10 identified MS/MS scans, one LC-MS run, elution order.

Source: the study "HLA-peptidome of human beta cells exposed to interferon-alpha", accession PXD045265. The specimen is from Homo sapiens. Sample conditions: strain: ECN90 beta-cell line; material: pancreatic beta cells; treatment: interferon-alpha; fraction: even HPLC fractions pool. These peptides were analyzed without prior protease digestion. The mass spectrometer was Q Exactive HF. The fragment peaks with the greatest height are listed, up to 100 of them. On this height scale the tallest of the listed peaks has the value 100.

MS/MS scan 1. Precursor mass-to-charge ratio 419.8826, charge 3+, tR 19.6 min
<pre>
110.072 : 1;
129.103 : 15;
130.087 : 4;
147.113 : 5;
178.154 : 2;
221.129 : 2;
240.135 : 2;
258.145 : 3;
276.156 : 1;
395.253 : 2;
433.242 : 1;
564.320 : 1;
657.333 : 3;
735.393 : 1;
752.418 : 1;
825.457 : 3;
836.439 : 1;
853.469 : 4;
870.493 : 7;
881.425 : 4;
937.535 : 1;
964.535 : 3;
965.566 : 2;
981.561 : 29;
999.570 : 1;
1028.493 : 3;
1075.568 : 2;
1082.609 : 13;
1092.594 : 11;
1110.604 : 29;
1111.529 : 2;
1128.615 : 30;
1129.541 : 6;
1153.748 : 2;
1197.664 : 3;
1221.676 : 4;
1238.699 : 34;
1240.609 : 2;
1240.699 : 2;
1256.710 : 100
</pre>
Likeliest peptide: KTFSHSHGTQK [strong, 90%]
PTMs: none | Monoisotopic mass: 1256.6262 Da | Explained intensity: 14% | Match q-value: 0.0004 | From protein: Tectonin beta-propeller repeat-containing protein 2 (TECPR2, O15040) | Observed mass: 1256.626 Da
Ion assignments: y(1) +K 147.11; y(4) +GTQ 433.24; y(6) +SH 657.33; y(8) +SH 881.43; y(9) +F 1028.49; y(10) +T 1129.54; b(10) 1111.53; y(1)-H2O 129.10; y(1)-NH3 130.09; y(2)-NH3 258.15; immonium H 110.07

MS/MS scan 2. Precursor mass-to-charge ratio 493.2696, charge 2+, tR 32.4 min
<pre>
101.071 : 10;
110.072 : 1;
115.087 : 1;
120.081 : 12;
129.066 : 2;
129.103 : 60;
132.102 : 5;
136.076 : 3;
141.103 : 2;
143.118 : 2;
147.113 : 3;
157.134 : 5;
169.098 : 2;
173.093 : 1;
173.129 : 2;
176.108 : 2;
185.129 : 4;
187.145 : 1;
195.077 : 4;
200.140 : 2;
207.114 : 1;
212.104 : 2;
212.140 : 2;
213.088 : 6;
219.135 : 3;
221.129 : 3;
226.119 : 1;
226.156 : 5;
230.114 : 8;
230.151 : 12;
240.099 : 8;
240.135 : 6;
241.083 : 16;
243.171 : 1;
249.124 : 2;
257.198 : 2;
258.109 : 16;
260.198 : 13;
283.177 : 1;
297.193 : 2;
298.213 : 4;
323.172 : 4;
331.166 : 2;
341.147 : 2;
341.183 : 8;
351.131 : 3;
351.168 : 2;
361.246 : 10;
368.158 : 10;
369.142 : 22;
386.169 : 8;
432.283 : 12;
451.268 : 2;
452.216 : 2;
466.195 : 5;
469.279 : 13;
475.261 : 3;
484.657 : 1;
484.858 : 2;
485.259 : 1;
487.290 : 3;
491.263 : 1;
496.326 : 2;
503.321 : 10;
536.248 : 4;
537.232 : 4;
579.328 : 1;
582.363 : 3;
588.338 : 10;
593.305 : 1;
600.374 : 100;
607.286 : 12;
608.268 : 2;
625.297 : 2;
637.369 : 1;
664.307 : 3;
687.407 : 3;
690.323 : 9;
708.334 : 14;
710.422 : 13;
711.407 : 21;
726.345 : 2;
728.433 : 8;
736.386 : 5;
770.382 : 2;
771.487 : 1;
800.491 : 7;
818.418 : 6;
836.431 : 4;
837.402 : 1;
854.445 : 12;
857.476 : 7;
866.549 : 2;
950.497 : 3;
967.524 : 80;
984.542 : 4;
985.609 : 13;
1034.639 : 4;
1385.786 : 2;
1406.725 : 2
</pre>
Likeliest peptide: QEQPAATKI [very strong, 99%]
PTMs: none | Monoisotopic mass: 984.5240 Da | Explained intensity: 56% | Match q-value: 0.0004 | From protein: Replication factor C subunit 5 (RFC5, P40937) | Observed mass: 984.525 Da
Ion assignments: y(1) +I 132.10; y(2) +K 260.20; y(3) +T 361.25; y(4) +A 432.28; y(5) +A 503.32; y(6) +P 600.37; y(7) +Q 728.43; y(8) +E 857.48; b(2) +QE 258.11; b(3) +Q 386.17; b(6) +PAA 625.30; b(7) +T 726.35; b(8) +K 854.45; y(2)-NH3 243.17; y(6)-H2O 582.36; y(7)-H2O 710.42; y(7)-NH3 711.41; b(2)-H2O 240.10; b(2)-NH3 241.08; b(3)-H2O 368.16; b(3)-NH3 369.14; b(4)-NH3 466.20; b(5)-H2O 536.25; b(5)-NH3 537.23; b(6)-H2O 607.29; b(6)-NH3 608.27; b(7)-H2O 708.33; b(8)-H2O 836.43; a(1) 101.07; a(2) 230.11; internal PA-CO 141.10; internal PA 169.10; internal AT 173.09; internal TK-H2O 212.14; internal QP 226.12; internal TK 230.15; internal PAA 240.14; internal PAAT 341.18; internal PAATK 469.28

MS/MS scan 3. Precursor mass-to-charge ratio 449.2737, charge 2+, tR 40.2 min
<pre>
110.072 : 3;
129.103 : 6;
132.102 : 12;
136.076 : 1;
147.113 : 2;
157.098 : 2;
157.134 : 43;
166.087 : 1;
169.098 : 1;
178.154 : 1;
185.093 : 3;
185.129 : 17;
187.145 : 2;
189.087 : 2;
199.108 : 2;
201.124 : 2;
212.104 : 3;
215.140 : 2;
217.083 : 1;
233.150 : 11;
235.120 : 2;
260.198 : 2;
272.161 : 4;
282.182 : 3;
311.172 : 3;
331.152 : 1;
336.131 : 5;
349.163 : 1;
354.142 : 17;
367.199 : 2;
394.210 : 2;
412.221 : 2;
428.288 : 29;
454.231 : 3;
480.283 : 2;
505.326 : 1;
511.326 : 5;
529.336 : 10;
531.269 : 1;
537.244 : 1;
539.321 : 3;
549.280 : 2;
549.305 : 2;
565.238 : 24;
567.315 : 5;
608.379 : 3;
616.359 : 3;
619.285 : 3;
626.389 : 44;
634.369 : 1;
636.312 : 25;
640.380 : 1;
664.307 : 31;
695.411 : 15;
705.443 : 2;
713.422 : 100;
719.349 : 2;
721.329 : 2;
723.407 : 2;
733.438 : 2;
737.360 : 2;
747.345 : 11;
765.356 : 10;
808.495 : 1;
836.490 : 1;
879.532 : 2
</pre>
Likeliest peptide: AISPTPALK [very strong, 99%]
PTMs: none | Monoisotopic mass: 896.5331 Da | Explained intensity: 60% | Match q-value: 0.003 | From protein: Somatostatin receptor type 2 (SSTR2, P30874) | Observed mass: 896.533 Da
Ion assignments: y(1) +K 147.11; y(2) +L 260.20; y(4) +PA 428.29; y(5) +T 529.34; y(6) +P 626.39; y(7) +S 713.42; b(2) +AI 185.13; b(3) +S 272.16; b(6) +PTP 567.32; y(1)-H2O 129.10; y(5)-H2O 511.33; y(6)-H2O 608.38; y(7)-H2O 695.41; y(8)-H2O 808.50; b(6)-H2O 549.31; a(2) 157.13; a(6) 539.32; internal SP-CO 157.10; internal PA 169.10; internal SP 185.09; internal PT 199.11; internal IS 201.12; internal PAL 282.18; internal PTPA 367.20; internal PTPAL 480.28

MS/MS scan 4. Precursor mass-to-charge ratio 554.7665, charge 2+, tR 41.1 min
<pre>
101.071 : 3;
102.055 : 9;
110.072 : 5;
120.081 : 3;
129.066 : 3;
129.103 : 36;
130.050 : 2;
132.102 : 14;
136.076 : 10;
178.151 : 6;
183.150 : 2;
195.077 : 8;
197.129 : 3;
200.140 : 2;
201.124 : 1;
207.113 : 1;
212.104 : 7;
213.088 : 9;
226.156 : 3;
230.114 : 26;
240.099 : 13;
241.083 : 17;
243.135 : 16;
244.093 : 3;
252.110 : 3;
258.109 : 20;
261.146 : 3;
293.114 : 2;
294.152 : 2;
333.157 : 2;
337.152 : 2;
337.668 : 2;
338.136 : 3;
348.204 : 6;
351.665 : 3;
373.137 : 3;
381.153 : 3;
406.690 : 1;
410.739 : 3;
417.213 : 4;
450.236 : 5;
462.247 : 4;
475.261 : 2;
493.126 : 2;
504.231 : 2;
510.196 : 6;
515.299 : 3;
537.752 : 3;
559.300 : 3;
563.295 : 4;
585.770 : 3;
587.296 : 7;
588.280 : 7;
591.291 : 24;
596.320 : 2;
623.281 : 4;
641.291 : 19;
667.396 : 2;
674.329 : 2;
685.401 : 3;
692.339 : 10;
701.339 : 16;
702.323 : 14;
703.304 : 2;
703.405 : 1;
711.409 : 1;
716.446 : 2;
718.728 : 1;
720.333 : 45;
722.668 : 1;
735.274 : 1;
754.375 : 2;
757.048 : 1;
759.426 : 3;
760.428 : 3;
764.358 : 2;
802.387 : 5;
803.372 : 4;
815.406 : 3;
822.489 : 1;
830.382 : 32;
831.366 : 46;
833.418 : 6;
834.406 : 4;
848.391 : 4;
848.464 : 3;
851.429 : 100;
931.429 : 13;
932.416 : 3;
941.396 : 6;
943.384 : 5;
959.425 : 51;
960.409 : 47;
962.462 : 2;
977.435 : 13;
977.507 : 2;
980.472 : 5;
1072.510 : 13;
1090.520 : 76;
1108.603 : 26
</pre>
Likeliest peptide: QEPLHNEEL [very strong, 99%]
PTMs: none | Monoisotopic mass: 1107.5197 Da | Explained intensity: 66% | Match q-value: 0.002 | From protein: DDRGK domain-containing protein 1 (DDRGK1, Q96HY6) | Observed mass: 1107.518 Da
Ion assignments: y(1) +L 132.10; y(2) +E 261.15; y(4) +NE 504.23; y(5) +H 641.29; y(6) +L 754.38; y(7) +P 851.43; y(8) +E 980.47; b(2) +QE 258.11; b(7) 848.39; b(8) +E 977.44; y(2)-H2O 243.14; y(5)-H2O 623.28; y(7)-H2O 833.42; y(7)-NH3 834.41; y(7)-H2O 2+ 417.21; y(8)-H2O 962.46; b(2)-H2O 240.10; b(2)-NH3 241.08; b(3)-H2O 337.15; b(3)-NH3 338.14; b(4)-H2O 450.24; b(5)-H2O 587.30; b(5)-NH3 588.28; b(5)-H2O 2+ 294.15; b(6)-H2O 701.34; b(6)-NH3 702.32; b(6)-NH3 2+ 351.67; b(7)-H2O 830.38; b(7)-NH3 831.37; b(8)-H2O 959.43; b(8)-NH3 960.41; a(1) 101.07; a(2) 230.11; internal NE 244.09; internal HN 252.11; internal PLH 348.20; internal NEE 373.14; internal HNE 381.15; internal PLHN 462.25; internal HNEE 510.20; internal PLHNE 591.29; internal PLHNEE 720.33; immonium E 102.06; immonium H 110.07

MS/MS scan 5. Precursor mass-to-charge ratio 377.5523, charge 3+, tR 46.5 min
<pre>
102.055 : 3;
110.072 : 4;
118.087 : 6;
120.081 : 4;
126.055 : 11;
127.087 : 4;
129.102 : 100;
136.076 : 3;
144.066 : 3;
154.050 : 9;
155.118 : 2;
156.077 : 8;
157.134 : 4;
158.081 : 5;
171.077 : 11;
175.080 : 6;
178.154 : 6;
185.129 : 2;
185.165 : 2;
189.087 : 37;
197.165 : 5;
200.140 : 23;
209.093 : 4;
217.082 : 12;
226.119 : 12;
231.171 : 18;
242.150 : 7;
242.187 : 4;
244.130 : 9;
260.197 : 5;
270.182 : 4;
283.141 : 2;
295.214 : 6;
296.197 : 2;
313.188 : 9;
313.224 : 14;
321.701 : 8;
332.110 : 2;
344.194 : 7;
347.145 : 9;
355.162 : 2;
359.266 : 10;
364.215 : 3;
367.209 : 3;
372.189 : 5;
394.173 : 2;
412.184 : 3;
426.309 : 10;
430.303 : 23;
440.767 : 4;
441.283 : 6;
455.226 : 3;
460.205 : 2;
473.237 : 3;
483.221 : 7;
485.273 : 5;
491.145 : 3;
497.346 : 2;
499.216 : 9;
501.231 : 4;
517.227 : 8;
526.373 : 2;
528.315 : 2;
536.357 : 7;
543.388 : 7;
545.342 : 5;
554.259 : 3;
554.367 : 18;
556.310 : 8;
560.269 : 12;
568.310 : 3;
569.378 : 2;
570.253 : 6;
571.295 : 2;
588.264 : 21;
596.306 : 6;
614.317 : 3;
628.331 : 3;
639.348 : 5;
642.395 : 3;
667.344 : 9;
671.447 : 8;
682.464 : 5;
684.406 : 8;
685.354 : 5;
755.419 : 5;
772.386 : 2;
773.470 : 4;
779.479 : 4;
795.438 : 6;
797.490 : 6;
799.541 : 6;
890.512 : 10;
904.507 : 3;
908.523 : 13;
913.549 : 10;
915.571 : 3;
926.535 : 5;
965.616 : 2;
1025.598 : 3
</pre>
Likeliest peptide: SEDKGALAKLV [very strong, 99%]
PTMs: none | Monoisotopic mass: 1129.6343 Da | Explained intensity: 32% | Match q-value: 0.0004 | From protein: Large ribosomal subunit protein eL8 (RPL7A, P62424) | Observed mass: 1129.635 Da
Ion assignments: y(1) +V 118.09; y(2) +L 231.17; y(3) +K 359.27; y(4) +A 430.30; y(5) +L 543.39; y(7) +GA 671.45; y(8) +K 799.54; b(2) +SE 217.08; b(3) +D 332.11; b(4) +K 460.21; b(5) +G 517.23; b(6) +A 588.26; b(8) +LA 772.39; y(10)-H2O 1025.60; b(5)-H2O 499.22; b(6)-H2O 570.25; a(2) 189.09; a(6) 560.27; internal GAL 242.15; internal GALA 313.19; internal LAK 313.22; internal DKGA 372.19; internal LAKL 426.31; immonium E 102.06

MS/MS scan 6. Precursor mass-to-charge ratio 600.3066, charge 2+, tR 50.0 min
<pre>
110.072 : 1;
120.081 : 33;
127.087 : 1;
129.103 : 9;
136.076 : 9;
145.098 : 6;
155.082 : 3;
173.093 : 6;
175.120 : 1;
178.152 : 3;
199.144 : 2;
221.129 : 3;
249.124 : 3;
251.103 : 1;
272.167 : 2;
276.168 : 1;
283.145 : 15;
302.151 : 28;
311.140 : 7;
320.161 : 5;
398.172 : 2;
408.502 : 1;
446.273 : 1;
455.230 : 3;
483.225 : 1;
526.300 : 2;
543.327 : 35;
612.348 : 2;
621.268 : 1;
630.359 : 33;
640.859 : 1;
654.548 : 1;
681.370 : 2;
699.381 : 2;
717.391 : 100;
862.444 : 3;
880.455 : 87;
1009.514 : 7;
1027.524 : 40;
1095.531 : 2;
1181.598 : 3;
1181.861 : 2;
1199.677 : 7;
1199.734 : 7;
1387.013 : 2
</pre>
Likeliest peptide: ATFYSSPGLTR [very strong, 99%]
PTMs: none | Monoisotopic mass: 1198.5982 Da | Explained intensity: 90% | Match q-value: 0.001 | From protein: Insulinoma-associated protein 1 (INSM1, Q01101) | Observed mass: 1198.599 Da
Ion assignments: y(1) +R 175.12; y(2) +T 276.17; y(4) +GL 446.27; y(5) +P 543.33; y(5) 2+ 272.17; y(6) +S 630.36; y(7) +S 717.39; y(8) +Y 880.46; y(9) +F 1027.52; b(2) +AT 173.09; b(3) +F 320.16; b(4) +Y 483.23; y(5)-NH3 526.30; y(6)-H2O 612.35; y(7)-H2O 699.38; y(8)-H2O 862.44; y(9)-H2O 1009.51; b(2)-H2O 155.08; b(3)-H2O 302.15; a(2) 145.10; a(4) 455.23; internal TF-CO 221.13; internal TF 249.12; internal YS 251.10; internal FY-CO 283.15; internal FY 311.14; internal FYS 398.17; immonium F 120.08; immonium Y 136.08

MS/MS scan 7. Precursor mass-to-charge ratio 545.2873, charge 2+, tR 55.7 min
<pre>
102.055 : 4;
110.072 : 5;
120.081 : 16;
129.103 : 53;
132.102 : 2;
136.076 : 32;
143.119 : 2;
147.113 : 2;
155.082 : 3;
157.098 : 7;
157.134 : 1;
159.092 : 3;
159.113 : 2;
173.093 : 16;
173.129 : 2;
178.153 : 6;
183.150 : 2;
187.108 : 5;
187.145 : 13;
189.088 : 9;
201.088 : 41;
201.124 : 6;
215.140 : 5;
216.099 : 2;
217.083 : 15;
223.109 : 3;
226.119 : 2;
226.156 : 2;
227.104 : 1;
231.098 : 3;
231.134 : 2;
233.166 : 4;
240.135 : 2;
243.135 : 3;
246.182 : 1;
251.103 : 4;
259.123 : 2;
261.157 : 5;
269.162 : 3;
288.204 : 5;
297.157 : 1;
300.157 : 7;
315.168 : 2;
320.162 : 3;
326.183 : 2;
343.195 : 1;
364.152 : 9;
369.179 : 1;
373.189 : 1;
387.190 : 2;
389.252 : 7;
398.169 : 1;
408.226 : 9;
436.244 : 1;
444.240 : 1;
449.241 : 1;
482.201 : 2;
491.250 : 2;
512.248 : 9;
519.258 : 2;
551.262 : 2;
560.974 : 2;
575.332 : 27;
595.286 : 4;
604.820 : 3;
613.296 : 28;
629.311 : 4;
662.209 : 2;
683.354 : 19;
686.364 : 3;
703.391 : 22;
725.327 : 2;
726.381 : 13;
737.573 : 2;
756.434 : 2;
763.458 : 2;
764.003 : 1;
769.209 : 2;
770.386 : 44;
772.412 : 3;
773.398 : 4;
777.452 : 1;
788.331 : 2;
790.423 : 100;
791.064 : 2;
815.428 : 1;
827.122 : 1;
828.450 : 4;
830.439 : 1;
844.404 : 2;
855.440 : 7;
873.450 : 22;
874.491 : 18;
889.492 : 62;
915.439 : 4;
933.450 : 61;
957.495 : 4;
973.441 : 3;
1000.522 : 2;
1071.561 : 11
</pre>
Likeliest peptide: AEVSQWTRL [very strong, 99%]
PTMs: none | Monoisotopic mass: 1088.5615 Da | Explained intensity: 37% | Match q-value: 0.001 | From protein: Glutathione S-transferase C-terminal domain-containing protein (GSTCD, Q8NEC7) | Observed mass: 1088.560 Da
Ion assignments: y(1) +L 132.10; y(2) +R 288.20; y(3) +T 389.25; y(4) +W 575.33; y(5) +Q 703.39; y(6) +S 790.42; y(7) +V 889.49; b(2) +AE 201.09; b(3) +V 300.16; b(4) +S 387.19; y(5)-NH3 686.36; y(5)-H2O 2+ 343.20; y(6)-H2O 772.41; y(6)-NH3 773.40; y(7)-H2O 2+ 436.24; y(8)-H2O 1000.52; b(4)-H2O 369.18; a(2) 173.09; internal VSQ-H2O 297.16; internal VSQ 315.17; internal WTR 444.24; immonium E 102.06; immonium W 159.09

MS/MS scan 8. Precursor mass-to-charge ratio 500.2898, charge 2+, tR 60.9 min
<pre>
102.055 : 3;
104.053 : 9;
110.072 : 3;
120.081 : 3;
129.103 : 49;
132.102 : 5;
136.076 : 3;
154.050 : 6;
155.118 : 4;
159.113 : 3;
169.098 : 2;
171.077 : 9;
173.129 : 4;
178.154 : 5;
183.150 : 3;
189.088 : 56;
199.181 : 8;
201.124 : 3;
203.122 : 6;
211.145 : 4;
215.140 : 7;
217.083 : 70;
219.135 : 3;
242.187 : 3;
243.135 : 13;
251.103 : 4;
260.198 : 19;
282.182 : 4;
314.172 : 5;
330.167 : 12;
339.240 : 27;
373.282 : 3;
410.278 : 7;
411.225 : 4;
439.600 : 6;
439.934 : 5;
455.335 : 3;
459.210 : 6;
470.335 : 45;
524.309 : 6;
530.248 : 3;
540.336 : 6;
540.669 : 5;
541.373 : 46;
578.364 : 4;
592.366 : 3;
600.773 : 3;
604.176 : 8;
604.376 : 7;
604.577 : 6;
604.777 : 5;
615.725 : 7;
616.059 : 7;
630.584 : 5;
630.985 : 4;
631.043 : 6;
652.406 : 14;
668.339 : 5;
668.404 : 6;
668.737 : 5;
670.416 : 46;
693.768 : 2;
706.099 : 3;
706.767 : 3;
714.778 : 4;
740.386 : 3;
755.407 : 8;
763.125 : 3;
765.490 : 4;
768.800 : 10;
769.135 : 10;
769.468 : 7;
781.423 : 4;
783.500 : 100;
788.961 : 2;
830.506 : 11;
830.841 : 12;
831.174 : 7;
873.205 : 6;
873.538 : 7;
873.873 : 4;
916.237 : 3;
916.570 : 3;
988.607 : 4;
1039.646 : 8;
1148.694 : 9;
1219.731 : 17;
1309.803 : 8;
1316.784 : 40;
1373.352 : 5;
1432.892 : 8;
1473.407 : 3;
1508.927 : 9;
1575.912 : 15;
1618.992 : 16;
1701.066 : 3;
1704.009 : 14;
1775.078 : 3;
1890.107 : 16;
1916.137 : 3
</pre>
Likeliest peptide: VTEEAPLKL [very strong, 99%]
PTMs: none | Monoisotopic mass: 998.5648 Da | Explained intensity: 25% | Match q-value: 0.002 | From protein: Alpha-1-antitrypsin (SERPINA1, P01009) | Observed mass: 998.565 Da
Ion assignments: y(1) +L 132.10; y(2) +K 260.20; y(3) +L 373.28; y(4) +P 470.34; y(5) +A 541.37; y(6) +E 670.42; b(2) +VT 201.12; b(3) +E 330.17; b(4) +E 459.21; b(5) +A 530.25; b(7) +PL 740.39; y(2)-H2O 242.19; y(6)-H2O 652.41; a(2) 173.13; internal APL 282.18; internal PLK 339.24; internal APLK 410.28; internal EAPL 411.23; immonium E 102.06

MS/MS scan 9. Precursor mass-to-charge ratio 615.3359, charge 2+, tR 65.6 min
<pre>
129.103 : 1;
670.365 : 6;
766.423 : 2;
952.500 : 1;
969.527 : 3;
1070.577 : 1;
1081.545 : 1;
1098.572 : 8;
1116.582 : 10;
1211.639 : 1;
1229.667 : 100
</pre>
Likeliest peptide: RRIEDLWEL [strong, 90%]
PTMs: none | Monoisotopic mass: 1228.6564 Da | Explained intensity: 91% | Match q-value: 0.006 | From protein: D-aspartate oxidase (DDO, Q99489) | Observed mass: 1228.657 Da
Ion assignments: b(5) 670.37; b(7) +LW 969.53; b(8) +E 1098.57; b(6)-NH3 766.42; b(7)-NH3 952.50; b(8)-NH3 1081.55; a(8) 1070.58; prec 1229.67

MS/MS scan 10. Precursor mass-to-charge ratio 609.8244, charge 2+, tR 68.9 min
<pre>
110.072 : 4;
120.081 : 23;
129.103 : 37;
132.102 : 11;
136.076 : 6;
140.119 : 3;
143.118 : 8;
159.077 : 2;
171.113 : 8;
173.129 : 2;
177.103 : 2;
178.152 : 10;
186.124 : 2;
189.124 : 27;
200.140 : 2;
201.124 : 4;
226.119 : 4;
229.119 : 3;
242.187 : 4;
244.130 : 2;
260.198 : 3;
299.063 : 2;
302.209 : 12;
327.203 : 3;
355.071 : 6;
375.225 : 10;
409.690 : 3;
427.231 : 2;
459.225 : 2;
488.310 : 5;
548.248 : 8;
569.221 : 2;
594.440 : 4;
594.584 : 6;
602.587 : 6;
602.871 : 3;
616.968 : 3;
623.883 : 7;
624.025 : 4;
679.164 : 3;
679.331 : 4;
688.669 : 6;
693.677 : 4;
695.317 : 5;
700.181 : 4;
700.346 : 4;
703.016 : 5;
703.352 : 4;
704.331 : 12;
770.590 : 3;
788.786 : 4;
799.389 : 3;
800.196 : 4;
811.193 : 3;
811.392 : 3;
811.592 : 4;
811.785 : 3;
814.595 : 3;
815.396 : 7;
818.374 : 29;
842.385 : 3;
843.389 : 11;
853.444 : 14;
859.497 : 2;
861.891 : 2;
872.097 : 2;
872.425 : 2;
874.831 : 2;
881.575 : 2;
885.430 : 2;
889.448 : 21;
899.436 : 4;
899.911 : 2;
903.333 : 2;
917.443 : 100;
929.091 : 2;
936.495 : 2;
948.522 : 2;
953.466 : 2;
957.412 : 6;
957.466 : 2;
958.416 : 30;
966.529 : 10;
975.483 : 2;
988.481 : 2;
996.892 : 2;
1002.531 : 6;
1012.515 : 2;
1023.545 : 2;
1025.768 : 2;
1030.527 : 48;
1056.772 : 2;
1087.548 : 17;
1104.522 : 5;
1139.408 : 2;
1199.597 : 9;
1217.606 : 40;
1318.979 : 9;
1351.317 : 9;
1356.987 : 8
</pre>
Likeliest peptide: KEEM(+15.99)GIGGVLGL [strong, 90%]
PTMs: oxidation on M4 | Monoisotopic mass: 1217.6326 Da | Explained intensity: 43% | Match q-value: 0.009 | From protein: ATP-citrate synthase (ACLY, P53396) | Observed mass: 1217.634 Da
Ion assignments: y(1) +L 132.10; y(2) +G 189.12; y(3) +L 302.21; b(6) 704.33; b(8) +GG 818.37; b(8) 2+ 409.69; b(9) +V 917.44; b(9) 2+ 459.23; b(10) +L 1030.53; b(11) +G 1087.55; y(2)-H2O 171.11; b(9)-CH4SO 853.44; b(9)-H2O 899.44; b(10)-CH4SO 966.53; b(10)-H2O 1012.52; b(11)-CH4SO 1023.55; a(9) 889.45; a(10) 1002.53; internal IGGV 327.20